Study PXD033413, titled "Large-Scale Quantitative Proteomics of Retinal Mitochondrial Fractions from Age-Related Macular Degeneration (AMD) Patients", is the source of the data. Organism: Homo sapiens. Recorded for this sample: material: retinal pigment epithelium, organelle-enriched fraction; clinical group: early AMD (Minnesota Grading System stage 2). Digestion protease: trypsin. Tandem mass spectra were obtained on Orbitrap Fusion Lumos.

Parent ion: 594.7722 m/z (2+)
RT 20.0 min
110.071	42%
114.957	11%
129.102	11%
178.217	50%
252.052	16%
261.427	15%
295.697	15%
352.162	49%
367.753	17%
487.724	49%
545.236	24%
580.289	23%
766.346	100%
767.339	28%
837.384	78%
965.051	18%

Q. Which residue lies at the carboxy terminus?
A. Arginine, R.

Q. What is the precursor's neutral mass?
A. 1187.530 Da, which is the difference m/z − 1.00728 multiplied by 2.

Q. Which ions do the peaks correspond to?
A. 580.289 y5 | 766.346 y7 | 837.384 y8 | 487.724 y9²⁺ | 545.236 y10²⁺ | 352.162 b3 | 110.071 H immonium

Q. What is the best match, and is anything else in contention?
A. VDHAGEYGANR
Estimated probability: 0.99
Alternative assignments: -